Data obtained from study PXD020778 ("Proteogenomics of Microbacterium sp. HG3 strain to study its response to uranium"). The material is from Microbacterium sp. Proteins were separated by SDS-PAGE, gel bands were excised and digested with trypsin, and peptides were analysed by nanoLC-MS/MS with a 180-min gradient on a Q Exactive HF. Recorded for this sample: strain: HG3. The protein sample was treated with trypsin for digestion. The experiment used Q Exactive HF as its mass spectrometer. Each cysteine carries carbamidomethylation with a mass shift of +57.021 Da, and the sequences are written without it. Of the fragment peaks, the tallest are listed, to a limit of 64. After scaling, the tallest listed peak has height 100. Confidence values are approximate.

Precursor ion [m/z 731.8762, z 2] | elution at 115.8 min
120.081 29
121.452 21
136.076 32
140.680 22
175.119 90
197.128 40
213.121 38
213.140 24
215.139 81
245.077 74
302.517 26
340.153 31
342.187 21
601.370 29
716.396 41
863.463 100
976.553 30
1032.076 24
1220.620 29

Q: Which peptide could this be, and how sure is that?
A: ELDELFDVLVDR (high, 99%)

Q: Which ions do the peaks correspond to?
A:
863.46,y7
175.12,y1
215.14,a2
245.08,int(DE)
716.40,y6
340.15,b3-H2O
976.55,y8
1220.62,y10
120.08,Imm-F
601.37,y5

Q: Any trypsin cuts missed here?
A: Count: 0.